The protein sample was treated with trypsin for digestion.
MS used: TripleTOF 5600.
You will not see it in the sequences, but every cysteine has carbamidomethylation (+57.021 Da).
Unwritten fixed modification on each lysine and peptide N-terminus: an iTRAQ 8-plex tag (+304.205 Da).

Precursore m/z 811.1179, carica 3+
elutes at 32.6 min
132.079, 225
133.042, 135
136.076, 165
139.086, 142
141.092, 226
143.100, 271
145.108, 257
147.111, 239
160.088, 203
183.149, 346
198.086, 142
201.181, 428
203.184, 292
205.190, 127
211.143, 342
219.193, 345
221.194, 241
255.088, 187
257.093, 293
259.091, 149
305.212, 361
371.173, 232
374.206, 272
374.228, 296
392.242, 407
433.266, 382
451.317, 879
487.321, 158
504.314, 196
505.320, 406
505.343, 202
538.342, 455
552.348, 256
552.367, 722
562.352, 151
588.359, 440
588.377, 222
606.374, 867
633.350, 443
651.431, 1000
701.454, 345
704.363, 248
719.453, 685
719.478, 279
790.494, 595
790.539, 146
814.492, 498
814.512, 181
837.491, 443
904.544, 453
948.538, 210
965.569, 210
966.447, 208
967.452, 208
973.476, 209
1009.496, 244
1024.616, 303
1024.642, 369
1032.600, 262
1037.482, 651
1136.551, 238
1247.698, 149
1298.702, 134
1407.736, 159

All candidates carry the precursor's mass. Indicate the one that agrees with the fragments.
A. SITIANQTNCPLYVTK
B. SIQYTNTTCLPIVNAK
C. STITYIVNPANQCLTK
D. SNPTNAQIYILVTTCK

A fits best. Series b and y, matched ions: 15 for A, 3 for B, 4 for C and 2 for D.

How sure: 0.99
Assignments:
133.042,imm(C(cam))
136.076,imm(Y)
183.149,internal PL-CO
211.143,internal PL
305.212,cleaved tag
371.173,internal CPL
374.206,internal PLY
392.242,b1
451.317,y1
487.321,b2-H2O
504.314,y6-NH3++
505.320,b2
552.367,y2
588.359,b3-H2O
606.374,b3
651.431,y3
701.454,b4-H2O
719.453,b4
790.494,b5
814.492,y4
904.544,b6
1024.642,y6
1032.600,b7
1247.698,b9
1298.702,y8
1407.736,b10